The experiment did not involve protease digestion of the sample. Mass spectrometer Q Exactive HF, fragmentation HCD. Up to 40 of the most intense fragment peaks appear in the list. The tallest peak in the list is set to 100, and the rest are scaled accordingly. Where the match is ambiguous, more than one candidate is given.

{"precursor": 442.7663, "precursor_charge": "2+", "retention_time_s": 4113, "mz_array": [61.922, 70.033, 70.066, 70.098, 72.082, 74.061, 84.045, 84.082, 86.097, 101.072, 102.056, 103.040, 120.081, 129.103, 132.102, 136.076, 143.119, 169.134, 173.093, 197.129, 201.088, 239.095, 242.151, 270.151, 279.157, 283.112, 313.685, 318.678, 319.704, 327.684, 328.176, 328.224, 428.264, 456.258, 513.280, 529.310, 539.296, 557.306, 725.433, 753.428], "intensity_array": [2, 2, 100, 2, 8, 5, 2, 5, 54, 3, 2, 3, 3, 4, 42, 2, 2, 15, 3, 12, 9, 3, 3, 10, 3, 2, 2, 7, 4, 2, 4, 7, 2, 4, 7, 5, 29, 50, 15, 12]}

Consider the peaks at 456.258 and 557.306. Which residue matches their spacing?
Subtraction gives 101.048, which matches the residue mass of threonine (T) (101.048).

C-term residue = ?
Leucine or isoleucine, L/I.

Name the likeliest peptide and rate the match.
1. REGLTPVL | 0.90

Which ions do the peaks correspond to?
mz,ion
70.066,immonium P
72.082,immonium V
74.061,immonium T
84.045,immonium E-18
86.097,immonium L/I
102.056,immonium E
132.102,y1
169.134,internal-PV-28
197.129,internal-PV
270.151,b5-18^2
279.157,b5^2
318.678,b6-18^2
327.684,b6^2
328.224,y3
428.264,a4
456.258,b4
529.310,a5
539.296,b5-18
557.306,b5
725.433,a7
753.428,b7

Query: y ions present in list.
y1 and y3.

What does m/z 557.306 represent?
At m/z 557.306: b5, corresponding to the first 5 residues (REGLT), charge 1+.

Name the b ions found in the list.
b4, b5, b6 and b7.

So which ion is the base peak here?
That's immonium P at m/z 70.066, in other words the immonium ion of proline.